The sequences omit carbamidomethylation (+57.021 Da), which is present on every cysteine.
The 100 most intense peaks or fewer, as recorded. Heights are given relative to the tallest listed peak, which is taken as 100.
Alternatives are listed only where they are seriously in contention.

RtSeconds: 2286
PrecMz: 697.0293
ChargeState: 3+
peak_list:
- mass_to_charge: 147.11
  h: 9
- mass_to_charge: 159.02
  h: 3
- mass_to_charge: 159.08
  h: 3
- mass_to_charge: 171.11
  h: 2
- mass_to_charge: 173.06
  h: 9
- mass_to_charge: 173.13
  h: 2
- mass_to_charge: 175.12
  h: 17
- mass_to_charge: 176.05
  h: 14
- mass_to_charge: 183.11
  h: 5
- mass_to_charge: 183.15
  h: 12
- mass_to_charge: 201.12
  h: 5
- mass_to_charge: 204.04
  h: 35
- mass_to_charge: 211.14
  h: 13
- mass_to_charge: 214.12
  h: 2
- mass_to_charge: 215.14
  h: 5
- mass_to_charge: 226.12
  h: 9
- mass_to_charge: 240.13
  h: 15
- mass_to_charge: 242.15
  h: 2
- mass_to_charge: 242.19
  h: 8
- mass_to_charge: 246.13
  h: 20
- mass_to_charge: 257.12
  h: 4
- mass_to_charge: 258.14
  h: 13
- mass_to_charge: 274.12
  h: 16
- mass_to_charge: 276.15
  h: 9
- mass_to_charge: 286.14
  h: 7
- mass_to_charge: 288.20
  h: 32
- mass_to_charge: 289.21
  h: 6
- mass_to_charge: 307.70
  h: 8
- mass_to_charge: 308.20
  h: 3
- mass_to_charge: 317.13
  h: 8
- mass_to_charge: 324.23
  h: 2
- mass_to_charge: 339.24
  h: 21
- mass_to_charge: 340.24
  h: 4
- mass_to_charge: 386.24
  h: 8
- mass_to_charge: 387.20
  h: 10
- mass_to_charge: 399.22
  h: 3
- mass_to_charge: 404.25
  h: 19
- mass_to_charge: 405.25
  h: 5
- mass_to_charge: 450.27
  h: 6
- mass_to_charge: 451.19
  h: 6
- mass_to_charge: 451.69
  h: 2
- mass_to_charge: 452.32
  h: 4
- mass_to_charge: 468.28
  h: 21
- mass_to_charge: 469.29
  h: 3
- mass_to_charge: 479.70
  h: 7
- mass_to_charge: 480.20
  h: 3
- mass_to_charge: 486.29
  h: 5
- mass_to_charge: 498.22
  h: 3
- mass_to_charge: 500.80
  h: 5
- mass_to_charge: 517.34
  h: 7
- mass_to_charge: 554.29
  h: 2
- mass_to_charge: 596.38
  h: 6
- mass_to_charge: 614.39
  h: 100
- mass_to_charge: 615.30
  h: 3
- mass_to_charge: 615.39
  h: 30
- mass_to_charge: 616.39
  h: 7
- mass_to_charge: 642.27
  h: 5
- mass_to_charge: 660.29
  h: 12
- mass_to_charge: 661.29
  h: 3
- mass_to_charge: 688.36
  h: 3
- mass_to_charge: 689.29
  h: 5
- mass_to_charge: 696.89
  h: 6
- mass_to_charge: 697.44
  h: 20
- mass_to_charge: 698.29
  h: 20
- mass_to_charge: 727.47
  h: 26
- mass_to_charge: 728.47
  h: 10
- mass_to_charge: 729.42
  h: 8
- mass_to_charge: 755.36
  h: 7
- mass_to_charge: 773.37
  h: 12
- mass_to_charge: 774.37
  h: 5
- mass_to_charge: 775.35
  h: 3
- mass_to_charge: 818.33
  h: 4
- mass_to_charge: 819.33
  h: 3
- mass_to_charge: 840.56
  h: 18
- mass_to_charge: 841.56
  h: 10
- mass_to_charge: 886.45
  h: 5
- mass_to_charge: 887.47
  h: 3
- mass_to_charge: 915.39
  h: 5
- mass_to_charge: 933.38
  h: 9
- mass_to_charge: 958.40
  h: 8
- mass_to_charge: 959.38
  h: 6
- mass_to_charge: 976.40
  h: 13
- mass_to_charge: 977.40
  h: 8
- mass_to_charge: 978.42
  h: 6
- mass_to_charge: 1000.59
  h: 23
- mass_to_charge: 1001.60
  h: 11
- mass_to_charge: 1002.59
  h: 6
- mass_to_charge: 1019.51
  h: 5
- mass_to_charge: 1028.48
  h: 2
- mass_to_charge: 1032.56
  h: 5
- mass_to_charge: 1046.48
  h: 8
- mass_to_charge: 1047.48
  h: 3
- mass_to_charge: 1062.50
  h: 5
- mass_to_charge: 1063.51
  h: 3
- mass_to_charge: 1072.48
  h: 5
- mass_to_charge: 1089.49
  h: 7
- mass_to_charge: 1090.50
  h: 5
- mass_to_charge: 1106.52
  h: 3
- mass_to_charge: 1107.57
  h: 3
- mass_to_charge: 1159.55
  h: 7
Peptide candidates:
  (carb)-CIKDEETGLCLLPLKEK | 0.99
Modifications: carbamylation on the N-terminus
Elemental formula: C89H153N23O30S2
Precursor mass error: +3.1 ppm
Protein match: Desmoplakin (DSP, P15924)
Location: 2433-2449
Taxon: Homo sapiens
Observed mass: 2088.066 Da
Fragment assignments: y(5) 614.39 | b(1) 204.04 | y(5) isotope 615.39 | y(6) 727.47 | y(8) 1000.59 | int(PLK) 339.24 | int(PLKE) 468.28 | int(LC-CO) 246.13 | y(3) 404.25 | y(7) 840.56 | int(LC) 274.12 | a(1) 176.05 | y(2)-H2O 258.14 | b(8) 976.40 | int(LP) 211.14 | int(LP-CO) 183.15 | y(8) isotope 1001.60 | y(7) isotope 841.56 | int(LCL) 387.20 | y(6) isotope 728.47 | y(2) 276.15 | y(1) 147.11 | b(2) 317.13 | b(8) isotope 977.40 | y(5)++ 307.70 | b(8)-H2O 958.40 | int(IK) 242.19 | y(3)-H2O 386.24 | y(5) 2nd isotope 616.39 | b(8)-H2O++ 479.70 | b(9) 1089.49 | y(4) 517.34 | y(5)-H2O 596.38 | b(7)-H2O++ 451.19 | b(8)-NH3 959.38 | b(5) 689.29 | y(3) isotope 405.25 | b(9) isotope 1090.50 | y(8)++ 500.80 | int(LPLK) 452.32 | b(6) 818.33 | int(PLK) isotope 340.24 | y(5)++ isotope 308.20 | int(TG) 159.08 | b(8)-H2O++ isotope 480.20 | int(PLKE) isotope 469.29 | b(6) isotope 819.33 | int(GL) 171.11 | int(LLP) 324.23 | b(7)-NH3++ 451.69

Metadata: The origin of the sample is Homo sapiens. Conditions of this sample: material: lung tissue; clinical group: lung squamous cell carcinoma tumor; method: label-free LC-MS/MS, Q Exactive, basic reversed-phase fractionation; fraction: bRPLC fraction 06. Cleaved with trypsin. Fragmentation method: HCD.